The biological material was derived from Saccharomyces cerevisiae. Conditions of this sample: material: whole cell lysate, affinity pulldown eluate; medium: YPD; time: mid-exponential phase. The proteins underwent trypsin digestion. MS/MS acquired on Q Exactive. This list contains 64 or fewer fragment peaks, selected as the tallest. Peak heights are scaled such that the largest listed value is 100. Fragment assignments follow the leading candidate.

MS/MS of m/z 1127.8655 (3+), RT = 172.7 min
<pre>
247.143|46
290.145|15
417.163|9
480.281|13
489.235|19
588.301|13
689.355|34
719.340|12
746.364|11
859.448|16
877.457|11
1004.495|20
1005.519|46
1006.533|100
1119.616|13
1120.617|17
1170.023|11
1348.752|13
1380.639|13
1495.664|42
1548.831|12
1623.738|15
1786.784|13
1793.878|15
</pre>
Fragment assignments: 290.15 y2; 689.36 y6; 1004.50 y9; 1380.64 y12; 1495.66 y13; 1623.74 y14; 1786.78 y15; 877.46 b8; 746.36 b7-H2O; 859.45 b8-H2O; 489.24 int PVYE; 588.30 int PVYEV; 719.34 int PVYEVM
Candidates:
1. YASIESLLPVYEVMYQDFNDSLDATNIDR (confidence 0.90)
Molecular formula: C150H225N35O52S
Calculated mass: 3380.5759 Da
Matched intensity: 44%
Order not fixed by the main ion series: Y1-L8, P9-M14, F18-D20, S21-D23, A24-I27, D28-R29